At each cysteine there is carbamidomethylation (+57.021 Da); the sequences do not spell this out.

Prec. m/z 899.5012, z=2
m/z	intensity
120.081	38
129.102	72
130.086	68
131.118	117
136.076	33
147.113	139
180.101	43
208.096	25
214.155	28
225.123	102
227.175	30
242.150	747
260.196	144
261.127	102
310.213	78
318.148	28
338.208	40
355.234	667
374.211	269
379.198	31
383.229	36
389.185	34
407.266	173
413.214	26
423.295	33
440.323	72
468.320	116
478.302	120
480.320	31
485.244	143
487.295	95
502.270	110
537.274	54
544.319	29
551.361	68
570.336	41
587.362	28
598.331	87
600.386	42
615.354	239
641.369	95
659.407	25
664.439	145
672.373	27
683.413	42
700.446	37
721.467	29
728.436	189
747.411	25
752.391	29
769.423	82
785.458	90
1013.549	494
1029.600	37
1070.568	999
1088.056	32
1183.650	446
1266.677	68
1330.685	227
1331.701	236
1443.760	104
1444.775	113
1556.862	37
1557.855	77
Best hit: LQLLM[Oxidation]LGPFQYAFLK - 0.99
Modified residues: oxidation on M5
Calculated mass: 1796.9899 Da
Share of listed intensity explained: 82%
Cleavages seen: 12 of 14
Source protein: Organic solute transporter subunit alpha (SLC51A, Q86UW1)
Protein positions: 177-191
Species: Homo sapiens
Measured neutral mass: 1796.988 Da
Residues the ladder does not order: L1-Q2, P8-F9
Fragment annotation:
147.113: y_1
260.196: y_2
407.266: y_3
478.302: y_4
641.369: y_5
769.423: y_6
1013.549: y_8
1070.568: y_9
1183.650: y_10
1330.685: y_11
1443.760: y_12
1556.862: y_13
242.150: b_2
355.234: b_3
468.320: b_4
615.354: b_5
728.436: b_6
785.458: b_7
129.102: y_1-H2O
130.086: y_1-NH3
752.391: y_6-NH3
225.123: b_2-NH3
338.208: b_3-NH3
598.331: b_5-NH3
664.439: b_6-CH4SO
214.155: a_2
440.323: a_4
587.362: a_5
700.446: a_6
227.175: int LL
261.127: int LM[Oxidation]
318.148: int M[Oxidation]LG
374.211: int LLM[Oxidation]
487.295: int LLM[Oxidation]L
502.270: int QLLM[Oxidation]
120.081: immonium F
136.076: immonium Y
1444.775: y_12 iso1

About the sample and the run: Organism: Homo sapiens. Digestion of the proteins employed trypsin. Precursor fragmentation: HCD.